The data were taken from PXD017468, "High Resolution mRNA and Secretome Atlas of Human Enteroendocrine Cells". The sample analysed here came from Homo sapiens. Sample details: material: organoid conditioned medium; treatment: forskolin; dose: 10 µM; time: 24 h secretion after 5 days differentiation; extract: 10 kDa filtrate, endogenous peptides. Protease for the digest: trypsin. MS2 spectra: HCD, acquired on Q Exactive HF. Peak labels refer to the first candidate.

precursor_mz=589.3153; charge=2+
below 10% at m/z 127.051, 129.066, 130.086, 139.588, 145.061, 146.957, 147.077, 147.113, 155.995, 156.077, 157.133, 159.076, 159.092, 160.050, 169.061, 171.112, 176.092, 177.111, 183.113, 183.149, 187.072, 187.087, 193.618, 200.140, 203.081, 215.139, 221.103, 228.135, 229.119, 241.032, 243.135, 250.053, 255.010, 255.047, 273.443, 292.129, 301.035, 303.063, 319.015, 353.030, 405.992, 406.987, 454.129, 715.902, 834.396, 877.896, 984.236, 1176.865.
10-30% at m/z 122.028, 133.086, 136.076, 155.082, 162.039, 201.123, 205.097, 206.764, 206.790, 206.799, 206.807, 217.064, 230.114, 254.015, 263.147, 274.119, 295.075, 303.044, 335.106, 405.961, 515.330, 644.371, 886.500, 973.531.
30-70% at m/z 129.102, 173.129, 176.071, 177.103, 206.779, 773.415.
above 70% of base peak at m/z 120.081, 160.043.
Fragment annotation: 147.077 y2+ +AG, 515.330 y5+ +LRV, 644.371 y6+ +E, 773.415 y7+ +E, 886.500 y8+ +L, 973.531 y9+ +S, 205.097 b2+ +GF, 292.129 b3+ +S, 129.066 y2-H2O+, 228.135 y3-H2O+, 187.087 b2-H2O+, 274.119 b3-H2O+, 177.103 a2+, 120.081 F immonium
Assignment: GFSLEELRVAG
Posterior probability: 0.99
Modified residues: none
Formula: C52H84N14O17
Bond coverage: 6 of 10
Source protein: Large ribosomal subunit protein eL13 (RPL13, P26373)
Protein positions: 75-85
Cleavage: one end was not made by the enzyme